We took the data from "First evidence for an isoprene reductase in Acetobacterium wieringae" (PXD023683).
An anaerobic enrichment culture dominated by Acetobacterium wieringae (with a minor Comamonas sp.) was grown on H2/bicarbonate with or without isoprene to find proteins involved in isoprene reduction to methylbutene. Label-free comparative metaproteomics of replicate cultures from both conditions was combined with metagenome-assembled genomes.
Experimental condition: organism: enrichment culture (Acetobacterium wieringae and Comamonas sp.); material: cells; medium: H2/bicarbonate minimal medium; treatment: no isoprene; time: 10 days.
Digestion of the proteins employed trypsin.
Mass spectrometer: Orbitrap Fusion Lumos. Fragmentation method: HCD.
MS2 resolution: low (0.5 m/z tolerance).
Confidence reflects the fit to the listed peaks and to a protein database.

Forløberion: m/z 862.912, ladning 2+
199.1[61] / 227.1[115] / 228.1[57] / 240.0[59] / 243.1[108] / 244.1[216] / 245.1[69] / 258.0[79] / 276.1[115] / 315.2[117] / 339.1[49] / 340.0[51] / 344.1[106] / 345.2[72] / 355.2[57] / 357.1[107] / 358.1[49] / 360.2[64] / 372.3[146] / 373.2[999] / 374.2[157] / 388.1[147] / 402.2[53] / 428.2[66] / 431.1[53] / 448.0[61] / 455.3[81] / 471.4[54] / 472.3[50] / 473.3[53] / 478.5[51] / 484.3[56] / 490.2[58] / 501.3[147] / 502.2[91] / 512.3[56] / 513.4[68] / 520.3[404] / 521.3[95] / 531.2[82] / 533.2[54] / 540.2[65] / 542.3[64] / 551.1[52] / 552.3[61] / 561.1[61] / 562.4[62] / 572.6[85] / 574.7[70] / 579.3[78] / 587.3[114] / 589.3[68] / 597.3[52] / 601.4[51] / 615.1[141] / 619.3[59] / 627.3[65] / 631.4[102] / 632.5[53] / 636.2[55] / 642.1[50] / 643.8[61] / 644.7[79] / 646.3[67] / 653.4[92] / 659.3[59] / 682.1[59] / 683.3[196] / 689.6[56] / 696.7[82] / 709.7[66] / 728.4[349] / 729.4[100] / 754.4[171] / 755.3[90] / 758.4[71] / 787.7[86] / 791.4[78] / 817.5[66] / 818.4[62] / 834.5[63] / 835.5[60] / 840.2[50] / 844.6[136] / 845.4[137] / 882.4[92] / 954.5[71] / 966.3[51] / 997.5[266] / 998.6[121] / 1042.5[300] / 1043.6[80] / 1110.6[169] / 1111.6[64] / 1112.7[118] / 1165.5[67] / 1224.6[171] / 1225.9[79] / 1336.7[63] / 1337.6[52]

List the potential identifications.
(-17.03)-QFIENLDQAYFPEK, firm

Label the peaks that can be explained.
276.1	y2
373.2	y3
520.3	y4
683.3	y5
754.4	y6
882.4	y7
997.5	y8
1110.6	y9
1224.6	y10
372.3	b3
501.3	b4
728.4	b6
1042.5	b9
1336.7	y11-NH3
484.3	b4-NH3
597.3	b5-H2O
954.5	b8-NH3
344.1	a3
473.3	a4
587.3	a5
374.2	y3 M+1
521.3	y4 M+1
729.4	b6 M+1
755.3	y6 M+1
998.6	y8 M+1
1043.6	b9 M+1
1111.6	y9 M+1
1337.6	y11-NH3 M+1

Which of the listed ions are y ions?
y2, y3, y4, y5, y6, y7, y8, y9 and y10.